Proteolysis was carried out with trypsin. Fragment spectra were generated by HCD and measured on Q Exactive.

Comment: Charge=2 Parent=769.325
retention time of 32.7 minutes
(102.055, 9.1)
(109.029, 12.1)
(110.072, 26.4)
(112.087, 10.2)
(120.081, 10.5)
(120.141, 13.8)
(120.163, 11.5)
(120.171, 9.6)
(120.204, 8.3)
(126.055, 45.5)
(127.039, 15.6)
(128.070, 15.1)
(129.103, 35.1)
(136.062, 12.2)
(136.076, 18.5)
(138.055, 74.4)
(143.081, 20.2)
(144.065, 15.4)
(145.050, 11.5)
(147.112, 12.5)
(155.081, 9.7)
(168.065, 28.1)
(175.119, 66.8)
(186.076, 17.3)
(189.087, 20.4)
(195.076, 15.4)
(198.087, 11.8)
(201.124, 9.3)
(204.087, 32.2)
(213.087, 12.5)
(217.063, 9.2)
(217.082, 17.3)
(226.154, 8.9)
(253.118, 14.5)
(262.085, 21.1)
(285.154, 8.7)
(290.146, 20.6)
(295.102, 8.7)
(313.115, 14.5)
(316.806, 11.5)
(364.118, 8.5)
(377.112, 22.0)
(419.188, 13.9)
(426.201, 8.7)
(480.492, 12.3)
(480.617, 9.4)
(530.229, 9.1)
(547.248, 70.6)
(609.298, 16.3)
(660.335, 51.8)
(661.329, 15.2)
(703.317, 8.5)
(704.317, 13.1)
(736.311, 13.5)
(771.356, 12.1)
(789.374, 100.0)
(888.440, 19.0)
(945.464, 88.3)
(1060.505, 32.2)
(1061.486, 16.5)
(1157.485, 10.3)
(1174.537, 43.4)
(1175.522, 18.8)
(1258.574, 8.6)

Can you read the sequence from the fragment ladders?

The precursor, m/z 769.325 with charge state 2+, has neutral mass 1536.635 Da.

From a start of water plus a proton (19.018), the y ions read from the C-terminal end:
y1 175.119: +156.101 = R
y2 290.146: +115.027 = D
y3 419.188: +129.042 = E
y4 547.248: +128.060 = Q
y5 660.335: +113.087 = L/I
y6 789.374: +129.039 = E
y7 888.440: +99.066 = V
y8 945.464: +57.024 = G
y10 1174.537: +229.073 = a gap consistent with D + N
From: last y ion; to: whole peptide (MH+); difference: 363.11 = a gap (residues unknown)

b ions in order from the N-terminus, measured from a proton (1.007):
b2 217.082: +216.075 = a gap consistent with C + L/I, or D + T, or E + S
b3 364.118: +147.036 = M(+15.99)

Sequence with mass gaps: (216.075 Da)M[+15.9949](229.073 Da)GVELQEDR. L stands for leucine or isoleucine, which have the same mass.

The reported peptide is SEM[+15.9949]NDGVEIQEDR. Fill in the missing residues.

216.075 = SE (calculated 216.075)
229.073 = ND (calculated 229.070)
Its calculated mass is 1536.636 Da, and the precursor gives 1536.635.

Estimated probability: 0.99
Peak identities: 102.06: imm. E; 112.09: imm. R-NH3; 175.12: y1; 189.09: a2; 217.08: b2; 262.09: int M[+15.9949]N; 290.15: y2; 364.12: b3; 377.11: int M[+15.9949]ND; 419.19: y3; 547.25: y4; 660.34: y5; 771.36: y6-H2O; 789.37: y6; 888.44: y7; 945.46: y8; 1174.54: y10